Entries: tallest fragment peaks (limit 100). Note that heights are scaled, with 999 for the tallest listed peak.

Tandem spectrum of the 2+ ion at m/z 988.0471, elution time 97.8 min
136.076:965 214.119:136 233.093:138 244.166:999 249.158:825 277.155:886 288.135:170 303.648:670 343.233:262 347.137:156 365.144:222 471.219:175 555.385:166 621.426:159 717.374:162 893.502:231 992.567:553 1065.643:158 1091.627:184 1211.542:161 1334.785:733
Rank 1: YLYSNPTASNPLVLVVPK, 0.90
Calculated monoisotopic mass: 1974.0826 Da; Error: -1.5 ppm; Intensity explained: 57%
Marked peaks: 136.076 -> imm. Y, 244.166 -> y(2), 249.158 -> a(2), 277.155 -> b(2), 343.233 -> y(3), 347.137 -> int(YSN-H2O), 365.144 -> int(YSN), 471.219 -> int(PTASN), 555.385 -> y(5)

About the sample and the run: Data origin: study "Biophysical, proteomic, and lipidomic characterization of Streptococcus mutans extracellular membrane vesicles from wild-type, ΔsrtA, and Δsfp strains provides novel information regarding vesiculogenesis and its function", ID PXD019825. The sample was prepared from Streptococcus mutans serotype C. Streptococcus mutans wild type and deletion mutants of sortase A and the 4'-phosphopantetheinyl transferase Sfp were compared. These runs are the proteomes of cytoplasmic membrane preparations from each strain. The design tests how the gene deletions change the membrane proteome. Conditions of this sample: material: cytoplasmic membrane; medium: Terleckyj defined medium; genotype: sfp deletion. Proteolytic enzyme: trypsin. Data were collected on Q Exactive HF.